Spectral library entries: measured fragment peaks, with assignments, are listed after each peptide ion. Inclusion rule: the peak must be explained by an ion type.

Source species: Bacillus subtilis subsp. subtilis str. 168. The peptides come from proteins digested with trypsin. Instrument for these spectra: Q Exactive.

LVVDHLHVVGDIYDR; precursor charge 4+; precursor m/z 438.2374
110.072	39	imm(H)
136.076	92	imm(Y)
158.093	8	y1-NH3
171.149	12	internal VV-CO
175.119	86	y1
185.165	78	a2
199.145	8	internal VV
213.160	42	b2
237.134	7	internal HV
251.150	6	internal HL
253.091	6	internal DH
272.124	5	internal VGD
273.119	10	y2-NH3
290.146	51	y2
407.732	6	b7 2+
453.209	100	y3
564.316	4	b5
738.344	8	y6
Match probability: 0.99

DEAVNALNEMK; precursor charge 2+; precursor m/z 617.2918
102.056	7	imm(E)
129.102	24	y1-H2O
130.087	7	y1-NH3
143.118	16	internal AV-CO
147.113	14	y1
157.134	72	internal AL-CO
171.113	9	internal AV
185.129	25	internal AL
186.088	5	internal NA
201.088	5	internal EA
217.082	51	a2
245.077	100	b2
278.154	13	y2
316.114	49	b3
521.237	12	y4
634.322	9	y5
705.365	11	y6
802.371	5	y7-NH3
819.403	42	y7
918.476	13	y8
989.504	9	y9
Match probability: 0.99

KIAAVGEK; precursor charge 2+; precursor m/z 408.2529
101.108	2	a1
102.056	2	imm(E)
129.102	100	y1-H2O
130.087	17	y1-NH3
147.113	22	y1
224.176	2	b2-H2O
225.160	4	b2-NH3
242.187	3	b2
256.165	3	internal IAA
258.145	3	y2-H2O
276.155	3	y2
333.177	14	y3
399.739	7	precursor-NH3 2+
432.245	9	y4
503.282	5	y5
574.320	42	y6
687.404	28	y7
815.496	11	precursor
Match probability: 0.99